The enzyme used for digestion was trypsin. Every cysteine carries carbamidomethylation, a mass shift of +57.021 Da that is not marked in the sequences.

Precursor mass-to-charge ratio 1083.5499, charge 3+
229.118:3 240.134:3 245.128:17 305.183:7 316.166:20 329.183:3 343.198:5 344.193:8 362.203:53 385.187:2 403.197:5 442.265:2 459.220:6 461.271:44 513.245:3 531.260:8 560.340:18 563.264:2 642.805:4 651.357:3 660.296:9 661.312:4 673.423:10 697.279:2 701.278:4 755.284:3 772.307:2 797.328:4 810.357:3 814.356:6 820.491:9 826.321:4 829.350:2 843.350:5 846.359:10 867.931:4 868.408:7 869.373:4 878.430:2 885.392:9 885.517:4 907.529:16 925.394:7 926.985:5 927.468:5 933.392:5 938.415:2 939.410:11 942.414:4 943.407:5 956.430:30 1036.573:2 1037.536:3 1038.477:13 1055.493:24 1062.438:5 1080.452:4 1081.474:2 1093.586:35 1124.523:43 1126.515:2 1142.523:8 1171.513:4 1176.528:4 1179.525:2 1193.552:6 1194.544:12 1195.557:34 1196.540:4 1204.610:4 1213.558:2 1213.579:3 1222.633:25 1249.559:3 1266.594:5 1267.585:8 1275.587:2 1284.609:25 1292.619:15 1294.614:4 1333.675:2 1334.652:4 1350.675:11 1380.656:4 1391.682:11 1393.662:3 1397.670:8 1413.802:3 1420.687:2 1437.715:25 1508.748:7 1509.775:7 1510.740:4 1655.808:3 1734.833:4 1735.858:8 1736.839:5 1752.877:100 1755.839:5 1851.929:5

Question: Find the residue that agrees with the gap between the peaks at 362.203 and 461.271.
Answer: The observed gap, 99.068, agrees with the residue mass of valine (V), 99.068.

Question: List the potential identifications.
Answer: IDLDNNEAAVSAAIVPFASQEGESFLVVGTGK
Est. probability: 99%

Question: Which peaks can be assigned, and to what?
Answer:
- y3, 305.183
- y4, 362.203
- y5, 461.271
- y6, 560.340
- y7, 673.423
- y8, 820.491
- y9, 907.529
- y10, 1036.573
- y11, 1093.586
- y12, 1222.633
- y13, 1350.675
- y14, 1437.715
- y15, 1508.748
- y16, 1655.808
- y17, 1752.877
- y18, 1851.929
- y30++, 1510.740
- b2, 229.118
- b7, 814.356
- b8, 885.392
- b9, 956.430
- b10, 1055.493
- b11, 1142.523
- b12, 1213.579
- b13, 1284.609
- b14, 1397.670
- y4-H2O, 344.193
- y12-H2O, 1204.610
- y13-NH3, 1333.675
- y14-NH3, 1420.687
- y17-NH3, 1735.858
- y17-H2O++, 867.931
- b7-NH3, 797.328
- b9-H2O, 938.415
- b9-NH3, 939.410
- b10-NH3, 1038.477
- b11-H2O, 1124.523
- b12-H2O, 1195.557
- b12-NH3, 1196.540
- b13-H2O, 1266.594
- b13-NH3, 1267.585
- b14-NH3, 1380.656
- internal PF, 245.128
- internal PFA, 316.166
- internal AAVS, 329.183
- internal SAAI, 343.198
- internal PFAS, 403.197
- internal PFASQE, 660.296

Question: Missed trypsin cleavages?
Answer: No.